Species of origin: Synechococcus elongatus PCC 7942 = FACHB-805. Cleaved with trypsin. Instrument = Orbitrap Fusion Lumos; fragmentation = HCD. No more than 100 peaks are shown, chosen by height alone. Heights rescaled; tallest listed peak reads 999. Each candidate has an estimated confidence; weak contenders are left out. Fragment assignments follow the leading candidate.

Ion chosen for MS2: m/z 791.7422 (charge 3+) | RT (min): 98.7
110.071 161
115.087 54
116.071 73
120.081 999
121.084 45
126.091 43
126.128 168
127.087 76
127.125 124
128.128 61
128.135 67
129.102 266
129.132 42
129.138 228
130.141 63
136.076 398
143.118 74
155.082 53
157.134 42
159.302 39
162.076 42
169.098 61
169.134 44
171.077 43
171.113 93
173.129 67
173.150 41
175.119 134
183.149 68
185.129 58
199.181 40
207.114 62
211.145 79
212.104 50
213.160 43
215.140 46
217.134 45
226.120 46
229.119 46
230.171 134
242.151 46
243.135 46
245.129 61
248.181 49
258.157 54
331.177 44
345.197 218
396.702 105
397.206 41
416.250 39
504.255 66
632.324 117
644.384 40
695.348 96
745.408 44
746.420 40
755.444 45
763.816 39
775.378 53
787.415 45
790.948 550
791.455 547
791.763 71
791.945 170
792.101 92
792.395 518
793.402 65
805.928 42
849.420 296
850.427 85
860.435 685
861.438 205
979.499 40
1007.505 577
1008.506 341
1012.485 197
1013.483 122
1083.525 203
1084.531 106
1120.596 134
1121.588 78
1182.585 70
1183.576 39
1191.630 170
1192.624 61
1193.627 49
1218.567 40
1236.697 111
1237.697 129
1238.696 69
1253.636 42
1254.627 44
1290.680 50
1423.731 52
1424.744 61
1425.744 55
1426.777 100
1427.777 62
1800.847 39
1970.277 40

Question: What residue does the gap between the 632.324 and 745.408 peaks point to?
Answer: Peak-to-peak difference 113.084; matches leucine or isoleucine (L/I), residue mass 113.084.

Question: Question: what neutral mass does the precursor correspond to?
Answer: 2372.205 Da = 3 × (m/z − 1.00728).

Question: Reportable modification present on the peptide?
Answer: Yes. The peptide carries the following: a TMT 6/10/11-plex tag on the N-terminus.

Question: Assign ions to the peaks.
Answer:
120.08,immonium F
121.08,immonium F iso1
126.13,reporter
127.09,internal-GP-CO
127.13,reporter
128.13,reporter
128.14,reporter
129.13,reporter
129.14,reporter
130.14,reporter
136.08,immonium Y
143.12,internal-AV-CO
155.08,internal-GP
157.13,internal-LA-CO
171.11,internal-AV
175.12,y1
185.13,internal-LA
212.10,internal-GPG
229.12,internal-DL
230.17,cleaved tag
242.15,internal-AVA
258.16,y2-H2O
396.70,y8 2+
397.21,y8 2+ iso1
416.25,b1
632.32,b3
695.35,y7
745.41,b4
746.42,b4 iso1
775.38,y8-NH3
849.42,y9
850.43,y9 iso1
860.44,b5
861.44,b5 iso1
979.50,a6
1007.51,b6
1008.51,b6 iso1
1012.49,y10
1013.48,y10 iso1
1083.53,y11
1084.53,y11 iso1
1120.60,b7
1121.59,b7 iso1
1182.59,y12
1183.58,y12 iso1
1191.63,b8
1192.62,b8 iso1
1193.63,b8 iso2
1253.64,y13
1254.63,y13 iso1

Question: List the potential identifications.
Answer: [TMT6plex]-WTDLDFLAVAYGPGGFTGTR (confidence 0.99)